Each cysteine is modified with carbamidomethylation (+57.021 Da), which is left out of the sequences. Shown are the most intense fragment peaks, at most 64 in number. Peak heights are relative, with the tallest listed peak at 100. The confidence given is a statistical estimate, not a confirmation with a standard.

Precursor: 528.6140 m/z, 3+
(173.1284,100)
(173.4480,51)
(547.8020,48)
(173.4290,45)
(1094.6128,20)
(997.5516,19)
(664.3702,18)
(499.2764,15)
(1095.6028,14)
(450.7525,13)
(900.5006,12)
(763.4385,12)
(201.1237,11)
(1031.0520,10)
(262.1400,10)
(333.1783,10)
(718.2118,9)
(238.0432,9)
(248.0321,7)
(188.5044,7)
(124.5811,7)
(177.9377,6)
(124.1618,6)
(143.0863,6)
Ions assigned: 262.1400: y2, 333.1783: y3, 664.3702: y6, 763.4385: y7, 900.5006: y8, 450.7525: y8++, 997.5516: y9, 499.2764: y9++, 1094.6128: y10, 547.8020: y10++, 201.1237: b2, 173.1284: a2
First choice: SLGTMPPHVFAIADK [firm]
Mods: none
Explained intensity: 62%
Cleavages seen: 8 of 14
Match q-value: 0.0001
Source protein: Unconventional myosin-VI (Myo6, Q64331)
Taxon: Mus musculus
Precursor neutral mass: 1582.820 Da

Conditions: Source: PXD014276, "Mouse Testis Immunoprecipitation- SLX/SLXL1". The sample material stems from Mus musculus. Conditions of this sample: material: testis lysate; treatment: SLX/SLXL1 antibody immunoprecipitation. Digested with trypsin. Fragmented by HCD.